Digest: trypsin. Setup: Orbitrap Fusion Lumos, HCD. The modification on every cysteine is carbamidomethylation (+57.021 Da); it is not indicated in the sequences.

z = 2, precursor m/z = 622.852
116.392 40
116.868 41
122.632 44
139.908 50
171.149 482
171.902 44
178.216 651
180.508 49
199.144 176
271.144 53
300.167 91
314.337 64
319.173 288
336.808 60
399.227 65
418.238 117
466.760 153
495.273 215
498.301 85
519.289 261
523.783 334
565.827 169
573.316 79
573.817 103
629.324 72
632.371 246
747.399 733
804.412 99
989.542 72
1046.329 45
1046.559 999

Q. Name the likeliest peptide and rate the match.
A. VVGK(+114.04)DLTVSGR [0.99]

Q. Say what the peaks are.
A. 171.149 a2; 199.144 b2; 300.167 internal GK(+114.04); 319.173 y3; 418.238 y4; 495.273 y8²⁺; 498.301 b4; 519.289 y5; 523.783 y9²⁺; 573.316 y10²⁺; 573.817 y10²⁺ M+1; 632.371 y6; 747.399 y7; 989.542 y8; 1046.559 y9

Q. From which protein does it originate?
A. EKC/KEOPS complex subunit LAGE3 (LAGE3, Q14657), residues 92 to 102.

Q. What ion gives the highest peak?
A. The peak at m/z 1046.559 is the ion y9, which here means the last 9 residues (GKDLTVSGR), charge 1+.

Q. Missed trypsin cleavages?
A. Missed sites: 0.